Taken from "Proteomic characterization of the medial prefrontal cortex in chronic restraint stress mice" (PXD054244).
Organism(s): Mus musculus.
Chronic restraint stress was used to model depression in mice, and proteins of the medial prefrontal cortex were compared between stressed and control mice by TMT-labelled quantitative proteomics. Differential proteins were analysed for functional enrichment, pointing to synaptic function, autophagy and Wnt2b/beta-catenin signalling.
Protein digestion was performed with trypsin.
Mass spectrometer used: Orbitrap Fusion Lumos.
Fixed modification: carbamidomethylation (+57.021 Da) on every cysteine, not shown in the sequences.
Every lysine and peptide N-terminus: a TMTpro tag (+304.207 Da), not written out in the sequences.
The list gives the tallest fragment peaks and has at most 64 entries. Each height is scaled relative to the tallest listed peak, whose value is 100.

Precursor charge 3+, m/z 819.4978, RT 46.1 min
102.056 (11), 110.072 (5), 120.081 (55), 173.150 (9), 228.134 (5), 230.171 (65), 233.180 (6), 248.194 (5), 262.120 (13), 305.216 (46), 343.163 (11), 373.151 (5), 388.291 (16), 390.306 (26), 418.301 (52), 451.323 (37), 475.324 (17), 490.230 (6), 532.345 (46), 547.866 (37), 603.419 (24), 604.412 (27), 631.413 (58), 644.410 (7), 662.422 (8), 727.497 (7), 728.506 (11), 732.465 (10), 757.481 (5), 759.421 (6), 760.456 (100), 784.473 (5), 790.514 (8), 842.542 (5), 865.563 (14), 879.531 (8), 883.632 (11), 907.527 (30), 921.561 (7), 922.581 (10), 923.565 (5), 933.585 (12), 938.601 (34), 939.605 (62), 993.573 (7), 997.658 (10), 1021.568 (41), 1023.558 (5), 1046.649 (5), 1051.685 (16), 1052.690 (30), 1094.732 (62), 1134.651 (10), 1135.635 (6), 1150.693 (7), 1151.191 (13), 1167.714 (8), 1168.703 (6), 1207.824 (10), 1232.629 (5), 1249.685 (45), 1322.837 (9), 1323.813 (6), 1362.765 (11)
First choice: LGGVEFNIDLPNKK
Probability: 99%
Modified residues: only the fixed ones; Elemental formula: C94[13C]21H189N21[15N]6O30; Theoretical neutral mass: 2455.4620 Da; Precursor mass error: +3.9 ppm; Explained intensity: 65%; Bond coverage: 12 of 13; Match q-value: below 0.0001; From protein: Copper transport protein ATOX1 (Atox1, O08997); Residues: 26-39; Taxon: Mus musculus; Observed mass: 2455.472 Da; Order not shown by the fragments: P11-N12
Fragment ions:
102.056 11 imm E
110.072 5 ?
120.081 55 imm F
173.150 9 ?
228.134 5 internal-NI
230.171 65 ?
233.180 6 ?
248.194 5 ?
262.120 13 internal-FN
305.216 46 whole tag
343.163 11 internal-NID
373.151 5 ?
388.291 16 ?
390.306 26 a1
418.301 52 b1
451.323 37 y1
475.324 17 b2
490.230 6 internal-VEFN
532.345 46 b3
547.866 37 y4++
603.419 24 a4
604.412 27 y5++
631.413 58 b4
644.410 7 internal-PNK
662.422 8 ?
727.497 7 ?
728.506 11 ?
732.465 10 a5
757.481 5 ?
759.421 6 ?
760.456 100 b5
784.473 5 ?
790.514 8 ?
842.542 5 ?
865.563 14 ?
879.531 8 a6
883.632 11 y2
907.527 30 b6
921.561 7 ?
922.581 10 ?
923.565 5 ?
933.585 12 ?
938.601 34 ?
939.605 62 ?
993.573 7 a7
997.658 10 ?
1021.568 41 b7
1023.558 5 ?
1046.649 5 ?
1051.685 16 ?
1052.690 30 ?
1094.732 62 y4
1134.651 10 b8
1135.635 6 ?
1150.693 7 ?
1151.191 13 ?
1167.714 8 ?
1168.703 6 ?
1207.824 10 ?
1232.629 5 ?
1249.685 45 b9
1322.837 9 y6
1323.813 6 ?
1362.765 11 b10